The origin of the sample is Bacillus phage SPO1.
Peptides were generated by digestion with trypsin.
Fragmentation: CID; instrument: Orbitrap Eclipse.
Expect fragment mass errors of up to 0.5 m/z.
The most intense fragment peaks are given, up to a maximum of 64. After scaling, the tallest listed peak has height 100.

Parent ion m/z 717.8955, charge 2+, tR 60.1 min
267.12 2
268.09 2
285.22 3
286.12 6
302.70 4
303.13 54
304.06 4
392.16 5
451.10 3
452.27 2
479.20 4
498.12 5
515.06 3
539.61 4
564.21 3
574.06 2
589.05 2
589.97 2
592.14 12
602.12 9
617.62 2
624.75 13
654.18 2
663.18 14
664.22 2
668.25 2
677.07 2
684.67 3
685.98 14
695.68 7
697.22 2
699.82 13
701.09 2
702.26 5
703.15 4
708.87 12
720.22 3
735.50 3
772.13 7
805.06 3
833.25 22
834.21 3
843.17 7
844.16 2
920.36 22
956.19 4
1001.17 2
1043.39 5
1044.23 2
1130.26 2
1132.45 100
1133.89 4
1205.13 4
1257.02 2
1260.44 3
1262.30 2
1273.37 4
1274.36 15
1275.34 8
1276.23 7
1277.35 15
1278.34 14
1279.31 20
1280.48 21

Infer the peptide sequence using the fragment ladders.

Precursor at m/z 717.8955 and 2+, hence neutral mass 1433.776 Da.

y ions in order from the C-terminus, measured from water plus a proton (19.018):
y2 303.13: +284.11 = a gap that could be F + H, or H + M(+15.99), or Q + R
y4 515.06: +211.93 = a gap that could be D + P, or L/I + V
y5 602.12: +87.06 = S
y7 772.13: +170.01 = a gap that could be A + V, or G + L/I
y8 843.17: +71.04 = A
y9 956.19: +113.02 = L/I
y10 1043.39: +87.20 = S
MH+ - last y ion: 391.39 = S with the terminal +304.21

Beginning at a proton (1.007), read the b ions from the N-terminus:
b1 392.16: +391.15 = S with the terminal +304.21
b2 479.20: +87.04 = S
b3 592.14: +112.94 = L/I
b4 663.18: +71.04 = A
b5 720.22: +57.04 = G
b6 833.25: +113.03 = L/I
b7 920.36: +87.11 = S
b9 1132.45: +212.09 = a gap that could be D + P, or L/I + V
b10 1260.44: +127.99 = Q
Gap between the last b ion and the whole peptide (MH+, less water): 156.33 = R

Putting the steps together: [+304.2071]-SSLAGLS[212.09 Da]QR. This is not a full sequence. L = Leu or Ile.

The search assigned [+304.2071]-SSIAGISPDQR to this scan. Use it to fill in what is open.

212.09 Da is PD, whose residues add up to 212.080.
The peptide's calculated mass is 1433.780 Da.

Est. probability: 99%
Explained peaks: b9 (1132.45), y2 (303.13), b7 (920.36), b6 (833.25), b4 (663.18), parent-H2O++ (708.87), b3 (592.14), y5 (602.12), y8 (843.17), y7 (772.13), y2-NH3 (286.12), b1 (392.16), b5-H2O (702.26), y4-NH3 (498.12), y10 (1043.39), y9 (956.19), b2 (479.20), b10 (1260.44), a3 (564.21), a2 (451.10), b5 (720.22), y4 (515.06), b6 iso1 (834.21), y8 iso1 (844.16), y10 iso1 (1044.23), y6-H2O (697.22), b4 iso1 (664.22)